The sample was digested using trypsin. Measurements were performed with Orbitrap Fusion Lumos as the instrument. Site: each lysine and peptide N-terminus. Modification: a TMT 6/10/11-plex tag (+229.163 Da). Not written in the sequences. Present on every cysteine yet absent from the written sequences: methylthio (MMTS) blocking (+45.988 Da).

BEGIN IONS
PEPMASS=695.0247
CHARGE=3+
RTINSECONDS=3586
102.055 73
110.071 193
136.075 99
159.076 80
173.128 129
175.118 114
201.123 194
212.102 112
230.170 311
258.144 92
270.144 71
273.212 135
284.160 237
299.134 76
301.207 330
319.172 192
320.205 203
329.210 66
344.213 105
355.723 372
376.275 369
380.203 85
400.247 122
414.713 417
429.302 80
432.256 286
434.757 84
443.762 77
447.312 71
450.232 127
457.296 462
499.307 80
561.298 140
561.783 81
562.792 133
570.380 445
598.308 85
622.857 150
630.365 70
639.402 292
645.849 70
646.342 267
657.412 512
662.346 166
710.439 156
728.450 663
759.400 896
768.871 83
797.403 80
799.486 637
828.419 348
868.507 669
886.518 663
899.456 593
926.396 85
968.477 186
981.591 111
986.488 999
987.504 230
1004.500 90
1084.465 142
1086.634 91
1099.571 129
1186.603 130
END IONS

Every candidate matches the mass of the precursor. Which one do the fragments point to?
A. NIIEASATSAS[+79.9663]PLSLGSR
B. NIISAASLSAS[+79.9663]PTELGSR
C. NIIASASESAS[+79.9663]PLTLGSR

Option B. Matched b and y fragment ions: 6 for A, 17 for B and 9 for C.

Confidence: 99%
What each peak is:
| m/z | ion |
|---|---|
| 102.055 | E immonium |
| 159.076 | internal SA |
| 173.128 | internal IS-CO |
| 175.118 | y1 |
| 201.123 | internal IS |
| 230.170 | whole tag |
| 258.144 | internal LGS |
| 319.172 | y3 |
| 344.213 | b1 |
| 380.203 | y7^2+ |
| 414.713 | y8-H3PO4^2+ |
| 429.302 | a2 |
| 432.256 | y4 |
| 450.232 | y9-H3PO4^2+ |
| 457.296 | b2 |
| 561.298 | y5 |
| 570.380 | b3 |
| 639.402 | b4-H2O |
| 657.412 | b4 |
| 662.346 | y6 |
| 710.439 | b5-H2O |
| 728.450 | b5 |
| 759.400 | y7 |
| 799.486 | b6 |
| 828.419 | y8-H3PO4 |
| 868.507 | b7-H2O |
| 886.518 | b7 |
| 899.456 | y9-H3PO4 |
| 926.396 | y8 |
| 981.591 | b8-H2O |
| 986.488 | y10-H3PO4 |
| 1084.465 | y10 |
| 1086.634 | b9 |
| 1099.571 | y11-H3PO4 |
| 1186.603 | y12-H3PO4 |